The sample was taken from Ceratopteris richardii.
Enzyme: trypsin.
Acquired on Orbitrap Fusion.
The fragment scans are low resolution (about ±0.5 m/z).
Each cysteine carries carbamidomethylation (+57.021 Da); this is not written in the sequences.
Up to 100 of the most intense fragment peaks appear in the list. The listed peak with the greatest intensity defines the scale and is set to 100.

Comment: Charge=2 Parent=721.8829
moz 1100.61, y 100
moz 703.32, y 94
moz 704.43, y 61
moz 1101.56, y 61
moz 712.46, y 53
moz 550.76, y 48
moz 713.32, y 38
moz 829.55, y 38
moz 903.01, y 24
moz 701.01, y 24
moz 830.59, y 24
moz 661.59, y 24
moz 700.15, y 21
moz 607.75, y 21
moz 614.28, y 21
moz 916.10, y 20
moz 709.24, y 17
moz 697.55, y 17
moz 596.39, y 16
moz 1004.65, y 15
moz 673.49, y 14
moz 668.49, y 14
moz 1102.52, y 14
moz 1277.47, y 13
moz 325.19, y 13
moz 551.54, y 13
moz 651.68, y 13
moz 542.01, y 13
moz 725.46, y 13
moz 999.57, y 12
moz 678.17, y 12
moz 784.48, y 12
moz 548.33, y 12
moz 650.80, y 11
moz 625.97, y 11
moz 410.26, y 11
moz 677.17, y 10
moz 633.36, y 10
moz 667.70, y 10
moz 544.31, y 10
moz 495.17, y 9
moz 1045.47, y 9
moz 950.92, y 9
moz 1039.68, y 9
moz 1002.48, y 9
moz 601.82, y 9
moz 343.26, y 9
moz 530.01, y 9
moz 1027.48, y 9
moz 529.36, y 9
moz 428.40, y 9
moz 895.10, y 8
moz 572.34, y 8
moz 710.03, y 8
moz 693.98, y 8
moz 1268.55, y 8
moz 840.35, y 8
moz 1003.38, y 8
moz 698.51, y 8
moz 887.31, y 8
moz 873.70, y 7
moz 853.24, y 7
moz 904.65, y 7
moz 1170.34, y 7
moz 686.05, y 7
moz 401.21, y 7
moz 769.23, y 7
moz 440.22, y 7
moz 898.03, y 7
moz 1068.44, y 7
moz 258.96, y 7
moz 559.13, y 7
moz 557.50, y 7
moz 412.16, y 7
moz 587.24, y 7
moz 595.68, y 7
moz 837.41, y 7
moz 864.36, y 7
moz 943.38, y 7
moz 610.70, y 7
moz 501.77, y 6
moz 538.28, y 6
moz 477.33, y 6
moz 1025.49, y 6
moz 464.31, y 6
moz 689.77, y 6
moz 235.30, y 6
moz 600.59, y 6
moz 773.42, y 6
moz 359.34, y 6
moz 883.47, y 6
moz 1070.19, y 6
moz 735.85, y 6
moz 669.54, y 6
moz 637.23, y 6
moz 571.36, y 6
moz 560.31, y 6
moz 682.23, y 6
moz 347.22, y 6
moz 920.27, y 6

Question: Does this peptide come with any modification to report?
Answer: No modifications to list.

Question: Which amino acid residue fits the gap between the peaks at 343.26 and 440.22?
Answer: Difference 96.96, in line with proline (P) (residue mass 97.05).

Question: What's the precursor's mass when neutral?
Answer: 1441.751 Da, the result of (m/z minus 1.00728) times 2.

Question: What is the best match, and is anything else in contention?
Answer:
  AASLPSSPALGSSAAR	0.99

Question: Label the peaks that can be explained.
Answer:
1100.61  y12
1101.56  y12 isotope
712.46  p-H2O^2+
550.76  y12^2+
829.55  y9
830.59  y9 isotope
661.59  y7
614.28  b7
596.39  b7-H2O
325.19  b4-H2O
548.33  y6
650.80  y14^2+
1039.68  b12
343.26  b4
1268.55  b15
440.22  b5
412.16  a5